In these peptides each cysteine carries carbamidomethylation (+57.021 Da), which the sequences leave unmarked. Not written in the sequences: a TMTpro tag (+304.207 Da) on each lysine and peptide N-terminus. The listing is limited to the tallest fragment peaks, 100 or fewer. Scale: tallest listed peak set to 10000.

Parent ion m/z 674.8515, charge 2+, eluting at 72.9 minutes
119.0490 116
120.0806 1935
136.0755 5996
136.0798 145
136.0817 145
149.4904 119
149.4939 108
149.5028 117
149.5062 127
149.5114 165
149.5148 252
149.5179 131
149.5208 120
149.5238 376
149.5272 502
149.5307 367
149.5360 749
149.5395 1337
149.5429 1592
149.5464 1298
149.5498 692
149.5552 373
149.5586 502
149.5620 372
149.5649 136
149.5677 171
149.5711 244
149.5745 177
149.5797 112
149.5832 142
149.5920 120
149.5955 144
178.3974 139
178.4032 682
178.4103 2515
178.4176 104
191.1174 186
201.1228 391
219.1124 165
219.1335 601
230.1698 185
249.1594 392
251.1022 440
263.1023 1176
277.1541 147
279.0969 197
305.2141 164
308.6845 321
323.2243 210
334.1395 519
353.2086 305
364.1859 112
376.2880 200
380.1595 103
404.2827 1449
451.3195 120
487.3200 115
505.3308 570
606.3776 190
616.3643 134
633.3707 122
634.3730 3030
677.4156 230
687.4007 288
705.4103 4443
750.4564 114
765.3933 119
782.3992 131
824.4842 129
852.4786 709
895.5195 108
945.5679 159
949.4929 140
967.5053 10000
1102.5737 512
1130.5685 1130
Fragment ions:
219.1335 y2
404.2827 b1
505.3308 b2
634.3730 b3
705.4103 b4
852.4786 b5
967.5053 b6
1130.5685 b7
201.1228 y2-H2O
364.1859 y3-H2O
487.3200 b2-H2O
616.3643 b3-H2O
687.4007 b4-H2O
949.4929 b6-H2O
376.2880 a1
606.3776 a3
677.4156 a4
824.4842 a5
1102.5737 a7
191.1174 AF-CO internal
219.1124 AF internal
249.1594 YL-CO internal
251.1022 DY-CO internal
263.1023 FD internal
277.1541 YL internal
279.0969 DY internal
334.1395 AFD internal
120.0806 F immonium
136.0755 Y immonium
305.2141 whole tag
Top candidate: VTEAFDYLS (0.99)
Mods: only the fixed ones; Chemical formula: C56[13C]7H94N10[15N]2O20; Calculated monoisotopic mass: 1347.6883 Da; Matched intensity: 69%; Cleavages seen: 7 of 8; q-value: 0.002; Source protein: Fanconi anemia group I protein (FANCI, Q9NVI1); Taxon: Homo sapiens; Measured neutral mass: 1347.688 Da; Stretches of unproven order: L8-S9

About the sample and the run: Species sampled: Homo sapiens. Recorded for this sample: strain: HCT116; material: cell lysate; extract: soluble fraction after 48-58 °C heat gradient; multiplexed treatments: water control, O-acetyl-ADP-ribose, ADP-ribose, nicotinamide, NAD, AMP (1 mM each). For digestion, trypsin was used. Acquisition: HCD on Orbitrap Fusion Lumos.